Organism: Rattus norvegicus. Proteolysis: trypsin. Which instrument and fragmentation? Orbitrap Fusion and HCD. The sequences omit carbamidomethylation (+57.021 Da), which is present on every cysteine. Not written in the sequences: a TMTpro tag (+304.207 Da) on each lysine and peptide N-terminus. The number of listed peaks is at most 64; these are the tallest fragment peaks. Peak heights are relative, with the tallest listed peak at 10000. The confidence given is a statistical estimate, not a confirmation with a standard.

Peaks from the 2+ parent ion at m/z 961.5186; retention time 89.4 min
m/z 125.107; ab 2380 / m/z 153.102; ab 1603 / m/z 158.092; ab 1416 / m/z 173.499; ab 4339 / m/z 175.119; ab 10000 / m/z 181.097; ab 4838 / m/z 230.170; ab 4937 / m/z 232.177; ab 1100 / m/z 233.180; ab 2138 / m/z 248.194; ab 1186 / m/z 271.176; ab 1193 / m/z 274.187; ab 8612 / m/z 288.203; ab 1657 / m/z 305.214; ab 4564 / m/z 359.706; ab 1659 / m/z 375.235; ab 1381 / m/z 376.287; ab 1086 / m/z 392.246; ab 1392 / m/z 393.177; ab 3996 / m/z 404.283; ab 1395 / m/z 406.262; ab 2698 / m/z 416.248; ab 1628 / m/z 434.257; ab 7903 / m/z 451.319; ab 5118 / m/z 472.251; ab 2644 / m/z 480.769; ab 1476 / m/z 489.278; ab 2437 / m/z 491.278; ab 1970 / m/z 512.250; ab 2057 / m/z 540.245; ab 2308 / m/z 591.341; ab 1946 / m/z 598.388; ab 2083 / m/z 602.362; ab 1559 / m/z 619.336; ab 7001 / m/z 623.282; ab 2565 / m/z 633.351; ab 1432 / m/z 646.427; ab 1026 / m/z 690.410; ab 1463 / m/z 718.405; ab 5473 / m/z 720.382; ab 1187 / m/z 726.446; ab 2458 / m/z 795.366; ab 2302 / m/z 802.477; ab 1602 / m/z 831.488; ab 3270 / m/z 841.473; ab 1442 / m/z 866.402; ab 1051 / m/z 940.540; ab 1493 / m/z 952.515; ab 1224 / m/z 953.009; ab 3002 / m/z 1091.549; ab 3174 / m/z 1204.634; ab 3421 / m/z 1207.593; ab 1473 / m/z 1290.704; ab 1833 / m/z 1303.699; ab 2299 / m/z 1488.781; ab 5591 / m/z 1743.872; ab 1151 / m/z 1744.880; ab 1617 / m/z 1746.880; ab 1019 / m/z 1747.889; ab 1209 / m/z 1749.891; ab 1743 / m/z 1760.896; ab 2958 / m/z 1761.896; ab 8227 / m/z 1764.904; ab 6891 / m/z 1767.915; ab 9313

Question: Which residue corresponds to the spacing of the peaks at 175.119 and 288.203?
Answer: The separation is 113.084, consistent with leucine or isoleucine (L/I) at residue mass 113.084.

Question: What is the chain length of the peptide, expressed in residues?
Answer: Its length is 14 residues.

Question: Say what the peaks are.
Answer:
| m/z | ion |
|---|---|
| 175.12 | y(1) |
| 288.20 | y(2) |
| 375.24 | y(3) |
| 489.28 | y(4) |
| 602.36 | y(5) |
| 802.48 | y(7) |
| 1091.55 | y(9) |
| 1204.63 | y(10) |
| 1303.70 | y(11) |
| 1488.78 | y(13) |
| 434.26 | b(1) |
| 491.28 | b(2) |
| 619.34 | b(3) |
| 718.41 | b(4) |
| 831.49 | b(5) |
| 1207.59 | b(8) |
| 158.09 | y(1)-NH3 |
| 271.18 | y(2)-NH3 |
| 472.25 | y(4)-NH3 |
| 406.26 | a(1) |
| 591.34 | a(3) |
| 690.41 | a(4) |
| 952.52 | prec-H2O++ |
| 953.01 | prec-NH3++ |
| 305.21 | cleaved tag |

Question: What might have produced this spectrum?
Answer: EGQVLECSLINSIR
Estimated confidence: 99%

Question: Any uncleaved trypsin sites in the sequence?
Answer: The peptide contains none.

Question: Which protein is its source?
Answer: 1-phosphatidylinositol 4,5-bisphosphate phosphodiesterase beta-4 (Plcb4, Q9QW07), residues 56 to 69 (shared; other genes: 1).